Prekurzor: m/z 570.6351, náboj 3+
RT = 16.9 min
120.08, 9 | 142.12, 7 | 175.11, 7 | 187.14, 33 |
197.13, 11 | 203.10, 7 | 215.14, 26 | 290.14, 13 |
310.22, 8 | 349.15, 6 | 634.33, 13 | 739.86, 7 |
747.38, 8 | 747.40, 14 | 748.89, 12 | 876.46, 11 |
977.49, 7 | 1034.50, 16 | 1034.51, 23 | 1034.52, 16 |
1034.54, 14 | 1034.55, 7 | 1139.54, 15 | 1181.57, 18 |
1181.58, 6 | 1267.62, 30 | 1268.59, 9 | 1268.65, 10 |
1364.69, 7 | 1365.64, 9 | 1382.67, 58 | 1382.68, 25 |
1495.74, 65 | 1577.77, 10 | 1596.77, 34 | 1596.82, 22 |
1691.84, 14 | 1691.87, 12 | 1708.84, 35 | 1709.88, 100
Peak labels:
mz,ion
120.08,imm F
175.11,y1
187.14,a2
197.13,b2-H2O
215.14,b2
290.14,y2
310.22,b3-H2O
349.15,internal NSF
634.33,y5
739.86,y13-NH3++
747.40,y6
876.46,y7
977.49,y8
1034.51,y9
1181.58,y10
1268.59,y11
1365.64,y12-NH3
1382.67,y12
1495.74,y13
1596.77,y14
1709.88,prec
Proposed sequence: ITINSFGTELSKEDR [0.50] / ITLNSFGTELSKEDR [0.50]
Mass alone cannot separate the I and L versions.
Neutral mass: 1708.883 Da

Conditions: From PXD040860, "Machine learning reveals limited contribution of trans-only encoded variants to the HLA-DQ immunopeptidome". Sample: Homo sapiens. Experimental condition: run type: fraction series; strain: IHW09061; material: HLA-homozygous B lymphoblastoid cells; medium: RPMI with 15% fetal bovine serum and sodium pyruvate; extract: HLA-DQ-bound peptides (SPVL3 antibody affinity eluate); fraction: RP-HPLC fraction 21. No protease was used to prepare these peptides. MS instrument: TripleTOF 5600.